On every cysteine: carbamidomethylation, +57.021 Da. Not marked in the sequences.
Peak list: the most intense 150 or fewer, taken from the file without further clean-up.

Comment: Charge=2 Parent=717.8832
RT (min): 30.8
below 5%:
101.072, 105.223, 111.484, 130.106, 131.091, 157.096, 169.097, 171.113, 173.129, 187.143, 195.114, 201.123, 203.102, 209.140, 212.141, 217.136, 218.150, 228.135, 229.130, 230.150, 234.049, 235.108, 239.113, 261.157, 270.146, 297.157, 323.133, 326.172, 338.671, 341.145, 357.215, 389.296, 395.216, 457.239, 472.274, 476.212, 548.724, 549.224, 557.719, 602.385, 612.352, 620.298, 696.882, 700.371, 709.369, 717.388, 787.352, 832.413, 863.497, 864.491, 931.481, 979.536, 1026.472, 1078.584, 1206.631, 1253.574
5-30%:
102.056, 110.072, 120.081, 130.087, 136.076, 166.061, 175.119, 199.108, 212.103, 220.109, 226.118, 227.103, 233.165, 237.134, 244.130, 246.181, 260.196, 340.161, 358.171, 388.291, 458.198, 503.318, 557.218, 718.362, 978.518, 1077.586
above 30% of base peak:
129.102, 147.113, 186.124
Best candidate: [Carbamyl]-GKEVDNFVDKLK, 99%
Mods: carbamylation on the N-terminus; Chemical formula: C63H103N17O21; Precursor mass error: +0.3 ppm; Matched intensity: 47%; Bonds covered: 9 of 11; From protein: Coatomer subunit delta (ARCN1, P48444); Taxon: Homo sapiens; Precursor neutral mass: 1433.752 Da; Residues whose order the peaks leave open: G1-K2, N6-F7
Labelled peaks:
  102.056 E immonium
  120.081 F immonium
  129.102 y1-H2O
  130.087 y1-NH3
  130.106 y1-H2O 13C
  131.091 y1-NH3 13C
  147.113 y1
  212.103 b2-NH3
  229.130 b2
  260.196 y2
  340.161 b3-H2O
  341.145 b3-NH3
  357.215 int. KEV
  358.171 b3
  388.291 y3
  389.296 y3 13C
  457.239 b4
  476.212 int. VDNF
  503.318 y4
  602.385 y5
  709.369 p-NH3^2
  863.497 y7
  978.518 y8
  1077.586 y9
  1078.584 y9 13C
  1206.631 y10

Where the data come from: Source species: Homo sapiens. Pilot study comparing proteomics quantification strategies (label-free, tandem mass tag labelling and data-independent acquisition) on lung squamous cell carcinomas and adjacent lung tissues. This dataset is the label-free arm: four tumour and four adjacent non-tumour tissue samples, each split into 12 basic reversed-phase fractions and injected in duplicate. Conditions of this sample: material: lung tissue; clinical group: lung squamous cell carcinoma tumor; method: label-free LC-MS/MS, Q Exactive, basic reversed-phase fractionation; fraction: bRPLC fraction 02. The proteins underwent trypsin digestion. Fragmentation was carried out by HCD.